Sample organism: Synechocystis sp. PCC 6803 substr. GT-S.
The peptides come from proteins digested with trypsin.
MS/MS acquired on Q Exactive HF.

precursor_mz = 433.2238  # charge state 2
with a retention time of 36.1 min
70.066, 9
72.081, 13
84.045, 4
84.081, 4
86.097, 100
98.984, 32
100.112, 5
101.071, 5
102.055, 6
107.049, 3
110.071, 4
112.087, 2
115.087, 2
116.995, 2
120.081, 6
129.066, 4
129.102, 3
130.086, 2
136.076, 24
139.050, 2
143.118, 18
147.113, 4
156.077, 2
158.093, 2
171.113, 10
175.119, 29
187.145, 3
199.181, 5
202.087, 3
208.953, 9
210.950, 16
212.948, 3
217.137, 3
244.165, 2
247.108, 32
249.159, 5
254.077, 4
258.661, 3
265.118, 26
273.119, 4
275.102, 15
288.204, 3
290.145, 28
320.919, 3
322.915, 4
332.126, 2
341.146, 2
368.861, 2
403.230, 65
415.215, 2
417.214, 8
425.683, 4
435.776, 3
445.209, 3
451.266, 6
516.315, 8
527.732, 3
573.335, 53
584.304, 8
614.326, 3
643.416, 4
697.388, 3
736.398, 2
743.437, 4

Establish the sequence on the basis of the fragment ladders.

Converting the precursor at m/z 433.2238 (2+) to neutral mass gives 864.433 Da.

Beginning at water plus a proton (19.018), read the y ions from the C-terminus:
y1 175.119: +156.101 = R
y2 290.145: +115.026 = D
y3 403.230: +113.085 = L/I
y4 516.315: +113.085 = L/I
y5 573.335: +57.020 = G
y6 736.398: +163.063 = Y
Difference between MH+ and the last y ion: 129.04 = E

EYGLIDR, calculated mass 864.434 Da, is the peptide that was matched. Note that the steps do not separate L from I.

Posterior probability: 99%
Peaks accounted for: L/I immonium 86.097; y3 403.230; y5 573.335; y1 175.119; y2 290.145; a2 265.118; Y immonium 136.076; int GL-CO 143.118; b2-H2O 275.102; int GL 171.113; y4 516.315; a1 102.055; E-H2O immonium 84.045; y2-NH3 273.119; b4-H2O 445.209; y4 2+ 258.661; y6 736.398; b3-H2O 332.126; y1-NH3 158.093; R-NH3 immonium 112.087